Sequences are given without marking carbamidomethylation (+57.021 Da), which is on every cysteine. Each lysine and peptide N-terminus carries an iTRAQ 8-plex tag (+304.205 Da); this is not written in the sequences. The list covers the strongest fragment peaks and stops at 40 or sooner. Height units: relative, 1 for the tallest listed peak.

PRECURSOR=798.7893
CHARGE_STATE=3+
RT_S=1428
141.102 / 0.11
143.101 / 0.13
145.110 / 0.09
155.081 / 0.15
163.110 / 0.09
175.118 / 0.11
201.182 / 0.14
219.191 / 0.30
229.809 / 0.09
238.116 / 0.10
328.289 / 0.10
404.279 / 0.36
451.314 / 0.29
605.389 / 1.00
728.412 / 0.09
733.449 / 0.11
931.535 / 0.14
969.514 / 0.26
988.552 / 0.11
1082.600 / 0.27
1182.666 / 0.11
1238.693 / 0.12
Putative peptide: VGPP(ox)GPSGIVGPAGPTGAPGK
Confidence: 35%
Other possibilities: something else [65%]
Precursor neutral mass: 2393.346 Da
Interpreted peaks: 451.314 is y1; 605.389 is y3; 733.449 is y5; 931.535 is y7; 988.552 is y8; 404.279 is b1; 728.412 is b5; 969.514 is b8; 1082.600 is b9; 1238.693 is b11; 155.081 is int. GP

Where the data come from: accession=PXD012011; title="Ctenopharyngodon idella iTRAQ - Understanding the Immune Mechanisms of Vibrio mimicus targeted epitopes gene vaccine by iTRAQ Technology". Species sampled: Ctenopharyngodon idella. The sample was digested using trypsin. The spectra were recorded on Q Exactive.